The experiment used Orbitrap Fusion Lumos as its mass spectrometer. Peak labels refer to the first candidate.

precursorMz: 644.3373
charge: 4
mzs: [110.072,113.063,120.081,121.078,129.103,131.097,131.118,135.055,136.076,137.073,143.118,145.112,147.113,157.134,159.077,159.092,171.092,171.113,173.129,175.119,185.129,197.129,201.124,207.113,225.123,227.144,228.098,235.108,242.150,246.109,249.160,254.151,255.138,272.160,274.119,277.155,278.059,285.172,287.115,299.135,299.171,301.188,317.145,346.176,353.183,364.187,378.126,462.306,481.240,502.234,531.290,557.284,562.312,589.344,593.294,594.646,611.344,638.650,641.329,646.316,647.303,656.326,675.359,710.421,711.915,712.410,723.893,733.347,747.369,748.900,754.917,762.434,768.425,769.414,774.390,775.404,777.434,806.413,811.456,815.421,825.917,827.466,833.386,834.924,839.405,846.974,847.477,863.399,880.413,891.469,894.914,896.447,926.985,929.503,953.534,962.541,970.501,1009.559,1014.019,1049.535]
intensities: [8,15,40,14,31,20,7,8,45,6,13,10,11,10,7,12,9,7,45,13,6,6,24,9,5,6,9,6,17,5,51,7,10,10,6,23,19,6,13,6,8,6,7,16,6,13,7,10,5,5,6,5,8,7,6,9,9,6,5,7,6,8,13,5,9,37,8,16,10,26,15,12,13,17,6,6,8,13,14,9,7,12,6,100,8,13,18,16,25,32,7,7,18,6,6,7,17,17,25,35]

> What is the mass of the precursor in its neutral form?
From (m/z − 1.00728) × 4 we get 2573.320 Da.

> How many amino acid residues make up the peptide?
Number of residues: 24.

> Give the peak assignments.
[(175.119, "y1"), (562.312, "y4"), (762.434, "y6"), (962.541, "y8"), (589.344, "y10++"), (675.359, "y12++"), (748.900, "y13++"), (806.413, "y14++"), (834.924, "y15++"), (891.469, "y16++"), (594.646, "y16+++"), (926.985, "y17++"), (970.501, "y18++"), (1014.019, "y19++"), (1049.535, "y20++"), (277.155, "b2"), (364.187, "b3"), (825.917, "y15-H2O++"), (346.176, "b3-H2O"), (775.404, "b8-H2O"), (249.160, "a2"), (228.098, "ASS-H2O internal"), (242.150, "AIG internal"), (246.109, "ASS internal"), (254.151, "SIA-H2O internal"), (272.160, "SIA internal"), (317.145, "ASSA internal"), (120.081, "immonium F"), (136.076, "immonium Y")]

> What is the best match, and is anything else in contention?
1. LYSIASSAIGDFGDSKTVSLC[+57.0215]VKR 0.99

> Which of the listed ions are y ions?
y1, y4, y6, y8, y10, y12, y13, y14, y15, y16, y17, y18, y19 and y20.

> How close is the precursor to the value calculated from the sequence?
Taking 644.3363 as the calculated m/z, the error equals +1.6 ppm.

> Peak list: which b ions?
b2 and b3.

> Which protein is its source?
Ferredoxin--NADP reductase, leaf isozyme 1, chloroplastic (LFNR1, Q9FKW6), residues 140 to 163.